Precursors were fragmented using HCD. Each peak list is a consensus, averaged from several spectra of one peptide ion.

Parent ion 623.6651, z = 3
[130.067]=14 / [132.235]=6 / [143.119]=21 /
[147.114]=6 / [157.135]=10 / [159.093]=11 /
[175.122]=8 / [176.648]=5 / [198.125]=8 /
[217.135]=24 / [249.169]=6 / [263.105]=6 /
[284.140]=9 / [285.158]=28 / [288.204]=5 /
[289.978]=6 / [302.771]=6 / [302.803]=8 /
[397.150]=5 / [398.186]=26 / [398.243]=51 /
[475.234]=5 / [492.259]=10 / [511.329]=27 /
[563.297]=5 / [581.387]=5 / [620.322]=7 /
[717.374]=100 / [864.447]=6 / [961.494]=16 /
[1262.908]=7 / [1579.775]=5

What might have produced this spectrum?
  (cam)-INLIPWNPFPGAPYGR [0.99]

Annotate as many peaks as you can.
y7 = 717.37; b3 = 398.24; b2 = 285.16; b4 = 511.33; int(PWN) = 398.19; a1 = 143.12; y9 = 961.49; imm. W = 159.09; y4 = 492.26; int(PW) = 284.14; y1 = 175.12; y6 = 620.32; y8 = 864.45; y4-NH3 = 475.23; y5 = 563.30

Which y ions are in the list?
y1, y4, y5, y6, y7, y8 and y9.

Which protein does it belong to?
Dual-specificity RNA methyltransferase RlmN (rlmN, P36979), residues 306 to 321.

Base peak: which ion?
m/z 717.374 corresponds to y7, i.e. the last 7 residues (PGAPYGR), charge 1+.